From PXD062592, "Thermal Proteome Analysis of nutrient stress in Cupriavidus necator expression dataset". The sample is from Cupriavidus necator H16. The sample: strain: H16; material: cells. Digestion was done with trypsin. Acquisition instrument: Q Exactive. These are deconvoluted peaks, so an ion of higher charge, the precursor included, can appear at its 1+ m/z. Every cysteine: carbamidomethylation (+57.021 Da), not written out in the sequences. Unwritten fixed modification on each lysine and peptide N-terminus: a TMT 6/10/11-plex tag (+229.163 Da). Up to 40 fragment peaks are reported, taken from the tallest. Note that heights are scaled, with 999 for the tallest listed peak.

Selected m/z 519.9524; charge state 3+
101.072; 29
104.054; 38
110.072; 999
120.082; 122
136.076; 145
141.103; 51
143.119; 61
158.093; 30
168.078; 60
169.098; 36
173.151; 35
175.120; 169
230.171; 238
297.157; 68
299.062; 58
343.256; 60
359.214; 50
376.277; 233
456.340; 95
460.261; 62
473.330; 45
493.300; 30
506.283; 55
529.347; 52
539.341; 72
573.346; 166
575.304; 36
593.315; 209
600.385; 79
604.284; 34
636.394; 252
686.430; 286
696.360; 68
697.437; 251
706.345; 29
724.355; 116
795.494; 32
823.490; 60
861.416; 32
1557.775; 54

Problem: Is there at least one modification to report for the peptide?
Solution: No, none to report.

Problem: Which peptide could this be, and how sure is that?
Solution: EFSMHPAQLLR, 99%

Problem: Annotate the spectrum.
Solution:
imm. Q	101.072
imm. M	104.054
imm. H	110.072
imm. F	120.082
PA-CO internal	141.103
y1-NH3	158.093
PA internal	169.098
y1	175.120
intact tag	230.171
PAQ internal	297.157
b1	359.214
b2	506.283
y4	529.347
b3-H2O	575.304
b3	593.315
y5	600.385
a4	696.360
y6	697.437
b4-H2O	706.345
b4	724.355
b5	861.416

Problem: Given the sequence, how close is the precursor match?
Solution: Using the theoretical m/z of 519.9518, one obtains an error of +1.1 ppm.

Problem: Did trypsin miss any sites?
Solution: No.

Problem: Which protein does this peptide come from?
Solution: Phosphoenolpyruvate-protein phosphotransferase (phbI, P23536), residues 537 to 547.

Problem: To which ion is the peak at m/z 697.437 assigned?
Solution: The peak at m/z 697.437 is assigned to y6, which represents the last 6 residues (PAQLLR), charge 1+.